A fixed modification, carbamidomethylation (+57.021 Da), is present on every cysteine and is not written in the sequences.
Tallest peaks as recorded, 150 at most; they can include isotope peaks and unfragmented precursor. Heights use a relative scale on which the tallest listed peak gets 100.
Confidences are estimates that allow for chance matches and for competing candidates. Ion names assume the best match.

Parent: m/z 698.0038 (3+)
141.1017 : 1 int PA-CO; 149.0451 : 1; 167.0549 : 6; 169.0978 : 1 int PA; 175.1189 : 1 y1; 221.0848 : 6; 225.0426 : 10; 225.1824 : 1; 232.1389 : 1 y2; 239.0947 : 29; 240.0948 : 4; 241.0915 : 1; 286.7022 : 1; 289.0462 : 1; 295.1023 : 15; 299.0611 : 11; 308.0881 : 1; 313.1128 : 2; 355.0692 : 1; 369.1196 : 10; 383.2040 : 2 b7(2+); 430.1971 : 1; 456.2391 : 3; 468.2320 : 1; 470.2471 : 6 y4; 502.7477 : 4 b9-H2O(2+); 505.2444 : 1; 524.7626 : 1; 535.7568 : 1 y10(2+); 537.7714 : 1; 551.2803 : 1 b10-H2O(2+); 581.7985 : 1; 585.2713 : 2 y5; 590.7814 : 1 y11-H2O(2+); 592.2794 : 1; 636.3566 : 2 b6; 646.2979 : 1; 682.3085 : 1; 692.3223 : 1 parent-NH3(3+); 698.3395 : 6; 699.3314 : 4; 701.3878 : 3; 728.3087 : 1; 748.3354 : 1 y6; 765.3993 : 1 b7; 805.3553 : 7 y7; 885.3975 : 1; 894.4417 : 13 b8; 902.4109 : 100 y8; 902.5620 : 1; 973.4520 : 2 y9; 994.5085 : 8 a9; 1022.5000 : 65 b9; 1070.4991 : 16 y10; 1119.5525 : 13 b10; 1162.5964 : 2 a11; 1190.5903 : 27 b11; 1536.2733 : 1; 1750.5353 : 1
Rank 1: ASALRHEEQPAPGYDTHGR
Est. probability: 99%
Modified residues: none
Elemental formula: C88H134N30O30
Calculated monoisotopic mass: 2090.9882 Da
Precursor mass error: +0.6 ppm
Share of listed intensity explained: 68%
Backbone bonds with an ion: 12 of 18
Protein: Tight junction protein 1 (TJP1, Q07157)
Species: Homo sapiens

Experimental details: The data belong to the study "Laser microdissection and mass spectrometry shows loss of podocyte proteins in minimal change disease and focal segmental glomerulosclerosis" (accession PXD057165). The sample under study is from Homo sapiens. Recorded for this sample: material: kidney glomeruli (laser-microdissected, FFPE biopsy); clinical group: primary focal segmental glomerulosclerosis. Protease: trypsin. The experiment used Q Exactive as its mass spectrometer.